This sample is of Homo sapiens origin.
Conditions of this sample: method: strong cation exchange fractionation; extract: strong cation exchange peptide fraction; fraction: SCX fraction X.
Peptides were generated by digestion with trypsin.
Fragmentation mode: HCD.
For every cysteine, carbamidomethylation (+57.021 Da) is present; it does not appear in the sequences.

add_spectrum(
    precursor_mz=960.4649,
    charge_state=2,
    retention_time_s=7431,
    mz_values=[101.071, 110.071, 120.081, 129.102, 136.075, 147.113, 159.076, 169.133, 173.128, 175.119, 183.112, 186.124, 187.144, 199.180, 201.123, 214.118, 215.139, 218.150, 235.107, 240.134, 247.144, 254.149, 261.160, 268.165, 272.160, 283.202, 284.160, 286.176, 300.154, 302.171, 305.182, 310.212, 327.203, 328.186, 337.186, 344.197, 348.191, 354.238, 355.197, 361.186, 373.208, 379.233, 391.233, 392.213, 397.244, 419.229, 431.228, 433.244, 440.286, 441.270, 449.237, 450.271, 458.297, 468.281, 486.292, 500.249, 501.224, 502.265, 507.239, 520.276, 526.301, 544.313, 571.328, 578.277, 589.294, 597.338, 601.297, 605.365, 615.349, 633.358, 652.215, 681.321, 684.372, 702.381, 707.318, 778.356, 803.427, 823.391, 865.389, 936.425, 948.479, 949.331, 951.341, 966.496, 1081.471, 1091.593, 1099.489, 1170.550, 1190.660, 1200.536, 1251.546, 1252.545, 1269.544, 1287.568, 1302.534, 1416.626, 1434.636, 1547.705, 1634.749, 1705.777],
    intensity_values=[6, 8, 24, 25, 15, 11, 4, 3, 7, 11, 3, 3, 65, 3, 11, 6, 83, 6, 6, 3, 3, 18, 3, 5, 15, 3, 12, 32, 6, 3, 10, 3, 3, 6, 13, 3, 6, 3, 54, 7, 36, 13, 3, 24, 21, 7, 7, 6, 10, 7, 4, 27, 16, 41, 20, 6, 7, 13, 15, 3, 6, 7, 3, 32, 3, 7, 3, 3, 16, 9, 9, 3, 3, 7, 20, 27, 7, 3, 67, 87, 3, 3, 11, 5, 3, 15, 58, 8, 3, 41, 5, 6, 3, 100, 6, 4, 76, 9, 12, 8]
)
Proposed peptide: TLASLFSTYASAEADSSAK
Certainty: 0.99
Precursor error: -0.4 ppm; Matched intensity: 76%; Cleavages seen: 17 of 18; Source protein: Myosin-8 (MYH8, P13535); Location: 619-637; Taxon: Homo sapiens; Observed mass: 1918.915 Da; Order not shown by the fragments: T1-L2
Peak annotations: F immonium = 120.081; y1-H2O = 129.102; Y immonium = 136.075; y1 = 147.113; internal AS = 159.076; a2 = 187.144; y2-NH3 = 201.123; b2 = 215.139; y2 = 218.150; internal FS = 235.107; internal LAS-H2O = 254.149; internal LF = 261.160; b3-H2O = 268.165; internal LAS = 272.160; b3 = 286.176; y3 = 305.182; internal SLF = 348.191; b4-H2O = 355.197; b4 = 373.208; y4 = 392.213; internal ASLF = 419.229; internal LFST = 449.237; a5 = 458.297; b5-H2O = 468.281; b5 = 486.292; y5 = 507.239; y6 = 578.277; a6 = 605.365; b6-H2O = 615.349; b6 = 633.358; b7-H2O = 702.381; y7 = 707.318; y8 = 778.356; b8-H2O = 803.427; y9 = 865.389; y10 = 936.425; b9-H2O = 966.496; y11-H2O = 1081.471; y11 = 1099.489; y12 = 1200.536; y13 = 1287.568; y14-H2O = 1416.626; y14 = 1434.636; y16 = 1634.749; y17 = 1705.777